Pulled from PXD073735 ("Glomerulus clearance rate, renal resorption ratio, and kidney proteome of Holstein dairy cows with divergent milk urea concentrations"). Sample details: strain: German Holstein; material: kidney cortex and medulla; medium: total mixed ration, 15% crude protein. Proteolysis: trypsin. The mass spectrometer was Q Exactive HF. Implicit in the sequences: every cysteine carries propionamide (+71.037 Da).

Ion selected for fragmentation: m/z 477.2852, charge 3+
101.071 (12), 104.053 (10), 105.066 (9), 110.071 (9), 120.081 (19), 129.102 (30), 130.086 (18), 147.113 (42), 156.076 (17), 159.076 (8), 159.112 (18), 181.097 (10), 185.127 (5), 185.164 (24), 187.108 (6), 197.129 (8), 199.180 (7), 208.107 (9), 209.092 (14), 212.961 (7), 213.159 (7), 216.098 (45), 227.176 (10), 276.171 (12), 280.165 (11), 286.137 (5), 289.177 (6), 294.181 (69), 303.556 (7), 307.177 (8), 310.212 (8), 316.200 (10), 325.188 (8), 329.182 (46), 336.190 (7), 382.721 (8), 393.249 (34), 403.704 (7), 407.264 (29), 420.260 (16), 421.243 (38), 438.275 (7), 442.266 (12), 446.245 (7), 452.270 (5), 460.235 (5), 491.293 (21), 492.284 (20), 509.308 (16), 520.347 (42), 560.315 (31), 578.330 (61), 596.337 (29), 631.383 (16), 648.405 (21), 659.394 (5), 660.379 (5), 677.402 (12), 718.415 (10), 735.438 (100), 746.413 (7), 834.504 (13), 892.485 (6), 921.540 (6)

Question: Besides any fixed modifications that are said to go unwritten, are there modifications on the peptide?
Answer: Nope.

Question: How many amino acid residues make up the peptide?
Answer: Peptide length = 13 residues.

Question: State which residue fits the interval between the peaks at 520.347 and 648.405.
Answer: Gap 128.058: glutamine (Q), residue mass 128.059.

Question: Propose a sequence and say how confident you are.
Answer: QPVIASVSQLIFK
P(correct): 99%
Could also be: none

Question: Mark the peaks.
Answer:
* 147.113 = y_1+
* 294.181 = y_2+
* 407.264 = y_3+
* 520.347 = y_4+
* 648.405 = y_5+
* 735.438 = y_6+
* 834.504 = y_7+
* 921.540 = y_8+
* 325.188 = b_3+
* 438.275 = b_4+
* 509.308 = b_5+
* 596.337 = b_6+
* 129.102 = y_1-H2O+
* 130.086 = y_1-NH3+
* 276.171 = y_2-H2O+
* 631.383 = y_5-NH3+
* 718.415 = y_6-NH3+
* 452.270 = y_8-H2O++
* 208.107 = b_2-H2O+
* 209.092 = b_2-NH3+
* 307.177 = b_3-H2O+
* 420.260 = b_4-H2O+
* 421.243 = b_4-NH3+
* 491.293 = b_5-H2O+
* 492.284 = b_5-NH3+
* 578.330 = b_6-H2O+
* 677.402 = b_7-H2O+
* 892.485 = b_9-H2O+
* 101.071 = a_1+
* 159.076 = internal AS
* 159.112 = internal SV-CO
* 185.127 = internal IA
* 185.164 = internal VI-CO
* 187.108 = internal SV
* 197.129 = internal PV
* 199.180 = internal LI-CO
* 213.159 = internal VI
* 216.098 = internal SQ
* 227.176 = internal LI
* 310.212 = internal PVI
* 329.182 = internal SQL
* 442.266 = internal SQLI
* 120.081 = imm F

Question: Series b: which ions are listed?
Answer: b3, b4, b5 and b6.

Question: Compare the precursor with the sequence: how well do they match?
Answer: The calculated m/z is 477.2853, so the error is -0.2 ppm.